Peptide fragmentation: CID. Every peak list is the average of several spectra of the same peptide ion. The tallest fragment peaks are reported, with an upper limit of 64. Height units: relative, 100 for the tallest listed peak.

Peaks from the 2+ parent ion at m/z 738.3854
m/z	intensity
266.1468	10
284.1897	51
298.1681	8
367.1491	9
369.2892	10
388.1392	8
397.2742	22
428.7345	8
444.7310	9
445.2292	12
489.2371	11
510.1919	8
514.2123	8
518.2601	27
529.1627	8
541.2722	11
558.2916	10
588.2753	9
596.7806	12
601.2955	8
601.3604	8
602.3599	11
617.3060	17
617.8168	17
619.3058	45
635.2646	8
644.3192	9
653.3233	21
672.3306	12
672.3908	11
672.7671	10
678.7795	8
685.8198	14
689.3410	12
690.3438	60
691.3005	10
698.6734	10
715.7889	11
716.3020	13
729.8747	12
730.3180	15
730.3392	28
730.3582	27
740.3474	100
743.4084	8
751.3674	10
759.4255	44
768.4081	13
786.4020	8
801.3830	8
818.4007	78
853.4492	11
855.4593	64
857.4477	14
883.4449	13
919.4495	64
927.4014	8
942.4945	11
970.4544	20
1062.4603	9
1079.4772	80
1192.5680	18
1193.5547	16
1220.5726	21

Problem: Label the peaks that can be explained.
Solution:
1079.4772 → y9
818.4007 → y7
919.4495 → y8
690.3438 → y6
284.1897 → b3
619.3058 → y5
518.2601 → y4
397.2742 → b4
653.3233 → y11++
1192.5680 → y10
1193.5547 → y10 isotope
857.4477 → b8
768.4081 → b7-H2O
672.3306 → y6-H2O
596.7806 → y10++
1062.4603 → y9-NH3
644.3192 → y11-H2O++
588.2753 → y10-NH3++
786.4020 → b7
601.2955 → y5-H2O
801.3830 → y7-NH3

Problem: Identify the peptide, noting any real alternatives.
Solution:
1) VALLC[Carbamidomethyl]TQATSQQR, 0.99

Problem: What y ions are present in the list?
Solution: y4, y5, y6, y7, y8, y9, y10 and y11.

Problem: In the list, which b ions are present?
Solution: b3, b4, b7 and b8.